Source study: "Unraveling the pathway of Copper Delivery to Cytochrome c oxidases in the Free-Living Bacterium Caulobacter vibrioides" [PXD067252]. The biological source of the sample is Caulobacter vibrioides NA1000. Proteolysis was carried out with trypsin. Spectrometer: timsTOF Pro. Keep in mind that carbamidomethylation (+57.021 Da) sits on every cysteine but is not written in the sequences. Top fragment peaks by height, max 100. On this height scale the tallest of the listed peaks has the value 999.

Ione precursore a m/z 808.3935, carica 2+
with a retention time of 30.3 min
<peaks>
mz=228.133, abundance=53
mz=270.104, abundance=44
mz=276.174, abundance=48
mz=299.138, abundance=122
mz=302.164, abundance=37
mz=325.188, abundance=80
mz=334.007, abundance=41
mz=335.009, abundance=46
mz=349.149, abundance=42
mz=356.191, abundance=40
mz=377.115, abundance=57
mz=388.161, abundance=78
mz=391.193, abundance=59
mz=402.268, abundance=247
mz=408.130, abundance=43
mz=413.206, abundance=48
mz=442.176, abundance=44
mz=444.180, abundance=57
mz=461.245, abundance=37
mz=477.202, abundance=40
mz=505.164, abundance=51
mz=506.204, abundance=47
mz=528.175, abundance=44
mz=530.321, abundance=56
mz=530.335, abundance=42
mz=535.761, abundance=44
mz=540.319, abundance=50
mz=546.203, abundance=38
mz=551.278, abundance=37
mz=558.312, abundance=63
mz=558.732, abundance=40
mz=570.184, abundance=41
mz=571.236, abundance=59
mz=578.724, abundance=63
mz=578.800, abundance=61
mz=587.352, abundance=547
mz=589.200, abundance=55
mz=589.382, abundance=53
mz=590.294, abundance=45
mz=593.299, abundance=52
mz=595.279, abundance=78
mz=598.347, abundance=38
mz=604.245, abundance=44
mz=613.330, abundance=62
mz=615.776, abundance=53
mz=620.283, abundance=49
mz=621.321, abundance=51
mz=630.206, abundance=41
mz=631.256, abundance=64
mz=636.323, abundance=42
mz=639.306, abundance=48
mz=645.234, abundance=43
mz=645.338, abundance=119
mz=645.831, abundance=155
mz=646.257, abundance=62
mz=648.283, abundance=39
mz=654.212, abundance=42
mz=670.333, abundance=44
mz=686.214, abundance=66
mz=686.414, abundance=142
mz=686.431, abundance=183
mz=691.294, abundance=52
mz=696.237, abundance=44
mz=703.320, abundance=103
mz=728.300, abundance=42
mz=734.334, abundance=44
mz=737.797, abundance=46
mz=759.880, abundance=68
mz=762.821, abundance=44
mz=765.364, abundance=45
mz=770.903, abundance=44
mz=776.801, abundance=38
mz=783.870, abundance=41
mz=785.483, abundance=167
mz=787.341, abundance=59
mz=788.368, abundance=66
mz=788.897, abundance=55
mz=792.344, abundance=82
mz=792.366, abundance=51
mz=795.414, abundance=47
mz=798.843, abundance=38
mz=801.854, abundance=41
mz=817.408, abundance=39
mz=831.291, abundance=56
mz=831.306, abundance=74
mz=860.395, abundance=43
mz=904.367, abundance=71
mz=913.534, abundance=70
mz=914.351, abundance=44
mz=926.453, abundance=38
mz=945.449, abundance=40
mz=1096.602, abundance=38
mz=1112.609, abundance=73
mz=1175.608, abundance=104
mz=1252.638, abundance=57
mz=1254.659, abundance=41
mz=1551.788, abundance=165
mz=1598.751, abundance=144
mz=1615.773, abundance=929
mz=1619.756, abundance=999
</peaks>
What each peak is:
402.268  y4
530.335  y5
587.352  y6
686.414  y7
785.483  y8
913.534  y9
1175.608  y11
645.338  y12^2
831.291  b6
613.330  y12-CH4SO^2
636.323  y12-H2O^2
686.214  b5-NH3
299.138  a2
1615.773  parent
356.191  int VGQA
505.164  int NM[+15.9949]DQ
Top candidate: YYNM[+15.9949]DQVVGQALAK, probability 99%
Modifications: oxidation on M4; Calculated monoisotopic mass: 1614.7712 Da; Bond coverage: 8 of 13; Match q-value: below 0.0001; Protein: UDP-galactopyranose mutase (CCNA_00465, A0A0H3C4Q9); Protein's organism: Caulobacter vibrioides; Precursor neutral mass: 1614.772 Da; Order taken from the database: M4-D5, A11-K14